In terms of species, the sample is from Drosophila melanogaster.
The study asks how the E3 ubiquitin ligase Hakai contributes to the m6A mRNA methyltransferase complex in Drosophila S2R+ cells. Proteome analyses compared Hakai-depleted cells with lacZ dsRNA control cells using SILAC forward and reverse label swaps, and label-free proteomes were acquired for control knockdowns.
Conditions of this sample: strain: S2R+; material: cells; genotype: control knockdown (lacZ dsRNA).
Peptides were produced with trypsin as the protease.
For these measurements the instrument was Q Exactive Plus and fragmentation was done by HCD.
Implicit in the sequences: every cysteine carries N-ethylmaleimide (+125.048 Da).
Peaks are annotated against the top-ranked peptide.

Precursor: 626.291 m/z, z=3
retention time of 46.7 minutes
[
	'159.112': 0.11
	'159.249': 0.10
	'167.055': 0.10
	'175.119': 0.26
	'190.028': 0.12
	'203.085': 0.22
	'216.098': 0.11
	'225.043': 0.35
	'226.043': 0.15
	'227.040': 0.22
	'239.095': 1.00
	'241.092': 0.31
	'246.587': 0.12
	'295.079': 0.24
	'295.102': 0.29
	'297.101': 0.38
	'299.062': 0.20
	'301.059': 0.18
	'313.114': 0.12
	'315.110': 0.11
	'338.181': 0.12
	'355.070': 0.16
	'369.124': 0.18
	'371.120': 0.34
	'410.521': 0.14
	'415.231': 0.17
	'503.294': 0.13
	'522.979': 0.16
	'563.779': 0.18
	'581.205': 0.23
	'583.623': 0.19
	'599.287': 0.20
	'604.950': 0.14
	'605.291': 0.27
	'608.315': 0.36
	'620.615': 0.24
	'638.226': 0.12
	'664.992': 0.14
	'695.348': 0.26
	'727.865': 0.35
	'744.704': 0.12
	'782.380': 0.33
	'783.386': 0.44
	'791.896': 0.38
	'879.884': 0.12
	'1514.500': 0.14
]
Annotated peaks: y1 at 175.119, y5 at 608.315, y6 at 695.348, y7 at 782.380, y10^2+ at 563.779, y13^2+ at 727.865, y14^2+ at 791.896, b2 at 295.079, b5 at 638.226, y14-NH3^2+ at 783.386, parent-NH3^3+ at 620.615
Match: M[Oxidation]M[Oxidation]QSQITDKSSAAYQR
Conf.: confident
Mods: oxidation on M1 and oxidation on M2
Molecular formula: C75H125N23O29S2
Calculated monoisotopic mass: 1875.8455 Da
Matched intensity: 31%
Organism: Drosophila melanogaster